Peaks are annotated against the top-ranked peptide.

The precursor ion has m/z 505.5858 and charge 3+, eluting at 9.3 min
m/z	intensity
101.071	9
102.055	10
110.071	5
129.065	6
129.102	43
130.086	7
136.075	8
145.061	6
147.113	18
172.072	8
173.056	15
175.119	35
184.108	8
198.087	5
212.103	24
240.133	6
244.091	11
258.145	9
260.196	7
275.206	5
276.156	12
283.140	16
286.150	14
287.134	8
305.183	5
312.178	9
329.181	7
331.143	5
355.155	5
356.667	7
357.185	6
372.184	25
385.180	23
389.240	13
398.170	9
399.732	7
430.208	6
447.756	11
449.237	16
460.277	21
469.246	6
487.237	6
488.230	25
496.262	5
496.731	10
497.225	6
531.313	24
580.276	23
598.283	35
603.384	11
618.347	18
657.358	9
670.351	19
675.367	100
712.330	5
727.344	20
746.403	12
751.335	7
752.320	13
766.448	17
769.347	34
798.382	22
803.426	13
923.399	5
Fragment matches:
y1 +K 147.113
y2 +E 276.156
y3 +L 389.240
y4 +A 460.277
y5 +A 531.313
y6 +S 618.347
y7 +G 675.367
y8 +A 746.403
y9 +G 803.426
b3 +KQD 372.184
b4 +P 469.246
b5 +E 598.283
b6 +N 712.330
b6 2+ 356.667
b7 +G 769.347
b7 2+ 385.180
y1-H2O 129.102
y1-NH3 130.086
y2-H2O 258.145
y7-H2O 657.358
y7-H2O 2+ 329.181
b2-NH3 240.133
b5-H2O 580.276
b7-H2O 751.335
b7-NH3 752.320
int GA 129.065
int GS 145.061
int NG 172.072
int QD 244.091
int AGSA 287.134
int PENG 398.170
Imm-Q 101.071
Imm-E 102.055
Call: KQDPENGAGSAALEK
Estimated confidence: secure
Not ruled out: n/a
PTMs: none; Formula: C62H103N19O25; Calculated mass: 1513.7372 Da; Error: -1.1 ppm; Cleavages seen: 12 of 14; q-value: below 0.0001; Protein match: Uncharacterized protein (Amuc_1473, B2UL22); Protein positions: 314-328; Neutral mass: 1513.736 Da; Stretches of unproven order: K1-D3

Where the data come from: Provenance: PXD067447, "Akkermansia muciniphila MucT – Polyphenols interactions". The sample was prepared from Akkermansia muciniphila ATCC BAA-835. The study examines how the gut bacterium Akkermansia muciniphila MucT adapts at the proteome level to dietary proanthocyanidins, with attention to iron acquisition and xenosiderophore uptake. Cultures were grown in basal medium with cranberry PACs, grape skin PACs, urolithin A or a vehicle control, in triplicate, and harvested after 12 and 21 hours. Sample conditions: strain: MucT (ATCC BAA-835); material: cells; medium: basal medium; treatment: vehicle control; time: 21 h. The protease used was trypsin. Recorded with HCD fragmentation (instrument: Orbitrap Exploris 480).